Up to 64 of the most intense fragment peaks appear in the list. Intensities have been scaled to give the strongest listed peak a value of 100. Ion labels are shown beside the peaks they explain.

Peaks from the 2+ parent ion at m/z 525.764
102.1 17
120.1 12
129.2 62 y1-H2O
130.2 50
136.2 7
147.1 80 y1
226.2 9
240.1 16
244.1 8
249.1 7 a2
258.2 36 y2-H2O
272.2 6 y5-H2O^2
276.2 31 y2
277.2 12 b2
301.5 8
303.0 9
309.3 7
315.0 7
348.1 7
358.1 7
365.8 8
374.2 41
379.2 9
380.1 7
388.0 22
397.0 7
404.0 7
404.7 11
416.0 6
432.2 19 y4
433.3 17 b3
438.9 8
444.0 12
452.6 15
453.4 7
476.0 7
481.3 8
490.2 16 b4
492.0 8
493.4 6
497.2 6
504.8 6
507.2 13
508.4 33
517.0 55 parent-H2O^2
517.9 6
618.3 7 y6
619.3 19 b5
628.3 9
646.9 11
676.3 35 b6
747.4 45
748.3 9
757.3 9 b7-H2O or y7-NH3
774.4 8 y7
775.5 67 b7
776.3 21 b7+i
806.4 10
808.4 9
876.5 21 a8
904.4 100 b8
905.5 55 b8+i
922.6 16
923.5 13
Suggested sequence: FERGEGVEK (confidence 99%)
Calculated monoisotopic mass: 1049.5142 Da | Share of listed intensity explained: 56% | Bond coverage: 7 of 8 | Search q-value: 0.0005 | Precursor neutral mass: 1049.513 Da

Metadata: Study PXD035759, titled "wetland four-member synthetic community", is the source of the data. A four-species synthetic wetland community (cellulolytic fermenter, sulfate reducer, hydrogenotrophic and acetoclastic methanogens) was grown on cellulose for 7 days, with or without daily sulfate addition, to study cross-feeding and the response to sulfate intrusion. The protease used was trypsin. Which instrument and fragmentation? LTQ Orbitrap Elite and HCD. Expect fragment mass errors of up to 0.5 m/z.